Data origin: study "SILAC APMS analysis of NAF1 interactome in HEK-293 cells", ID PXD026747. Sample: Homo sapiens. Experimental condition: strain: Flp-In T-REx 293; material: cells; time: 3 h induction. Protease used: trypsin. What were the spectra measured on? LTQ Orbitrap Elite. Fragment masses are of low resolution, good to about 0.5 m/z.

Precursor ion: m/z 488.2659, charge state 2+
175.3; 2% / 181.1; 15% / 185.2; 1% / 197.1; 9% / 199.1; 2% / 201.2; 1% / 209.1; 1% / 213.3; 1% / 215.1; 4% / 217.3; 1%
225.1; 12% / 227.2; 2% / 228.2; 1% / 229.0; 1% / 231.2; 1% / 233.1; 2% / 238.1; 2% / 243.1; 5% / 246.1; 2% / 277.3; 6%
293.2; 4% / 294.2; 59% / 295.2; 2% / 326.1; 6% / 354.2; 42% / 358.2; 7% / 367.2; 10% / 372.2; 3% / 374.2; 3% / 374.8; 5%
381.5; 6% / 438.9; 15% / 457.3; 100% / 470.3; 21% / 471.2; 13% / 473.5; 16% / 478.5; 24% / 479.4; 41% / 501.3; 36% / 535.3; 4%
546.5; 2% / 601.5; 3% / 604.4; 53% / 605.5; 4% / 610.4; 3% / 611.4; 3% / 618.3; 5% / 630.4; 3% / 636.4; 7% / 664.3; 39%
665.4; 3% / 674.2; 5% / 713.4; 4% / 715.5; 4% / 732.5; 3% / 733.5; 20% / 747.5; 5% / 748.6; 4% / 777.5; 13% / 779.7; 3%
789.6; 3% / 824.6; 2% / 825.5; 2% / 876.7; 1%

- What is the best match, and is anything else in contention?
  1. ELEFYLR[Label:13C(6)] (99%)

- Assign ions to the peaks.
  y3	457.3
y2	294.2
y4	604.4
b3-H2O	354.2
prec-H2O++	479.4
b5-H2O	664.3
b4-H2O	501.3
y5	733.5
y1	181.1
b6-H2O	777.5
b2-H2O	225.1
y5++	367.2
y2-NH3	277.3
b2	243.1
y5-H2O	715.5
a2	215.1
y4 isotope	605.5
b3	372.2
b5-H2O isotope	665.4

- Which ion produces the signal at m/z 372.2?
  The ion at m/z 372.2 is b3, corresponding to the first 3 residues (ELE), charge 1+.

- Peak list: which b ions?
  b2 and b3.

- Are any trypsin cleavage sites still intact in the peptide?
  Missed cleavages: none.